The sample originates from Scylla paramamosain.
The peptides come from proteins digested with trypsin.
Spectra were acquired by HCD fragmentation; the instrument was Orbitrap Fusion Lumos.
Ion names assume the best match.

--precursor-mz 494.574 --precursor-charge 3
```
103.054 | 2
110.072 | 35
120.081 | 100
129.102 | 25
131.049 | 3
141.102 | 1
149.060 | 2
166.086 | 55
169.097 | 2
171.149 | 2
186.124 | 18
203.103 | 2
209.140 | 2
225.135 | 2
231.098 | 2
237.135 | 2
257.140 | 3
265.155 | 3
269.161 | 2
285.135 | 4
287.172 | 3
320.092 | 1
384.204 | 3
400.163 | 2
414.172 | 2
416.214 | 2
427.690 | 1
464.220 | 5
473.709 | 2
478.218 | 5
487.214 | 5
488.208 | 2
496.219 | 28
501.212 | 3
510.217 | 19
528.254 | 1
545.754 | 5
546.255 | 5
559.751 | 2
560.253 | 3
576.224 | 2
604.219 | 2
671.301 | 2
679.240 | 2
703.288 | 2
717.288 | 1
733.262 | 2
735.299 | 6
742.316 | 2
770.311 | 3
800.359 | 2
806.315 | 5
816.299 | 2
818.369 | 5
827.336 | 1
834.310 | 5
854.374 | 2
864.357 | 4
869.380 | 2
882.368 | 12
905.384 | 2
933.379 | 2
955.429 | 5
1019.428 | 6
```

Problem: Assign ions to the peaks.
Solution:
166.086 → y1+
265.155 → y2+
186.124 → b2+
287.172 → b3+
416.214 → b4+
735.299 → b7+
882.368 → b8+
1019.428 → b9+
510.217 → b9++
559.751 → b10++
169.097 → b2-NH3+
269.161 → b3-H2O+
671.301 → b7-CH4SO+
717.288 → b7-H2O+
818.369 → b8-CH4SO+
864.357 → b8-H2O+
955.429 → b9-CH4SO+
501.212 → b9-H2O++
854.374 → a8+
203.103 → internal TE-CO
209.140 → internal HV-CO
231.098 → internal TE
237.135 → internal HV
257.140 → internal FH-CO
285.135 → internal FH
320.092 → internal GM[Oxidation]D
384.204 → internal FHV
400.163 → internal DFH
110.072 → imm H
120.081 → imm F

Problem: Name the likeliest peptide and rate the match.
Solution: GKTEGM[Oxidation]DFHVVVF (99%)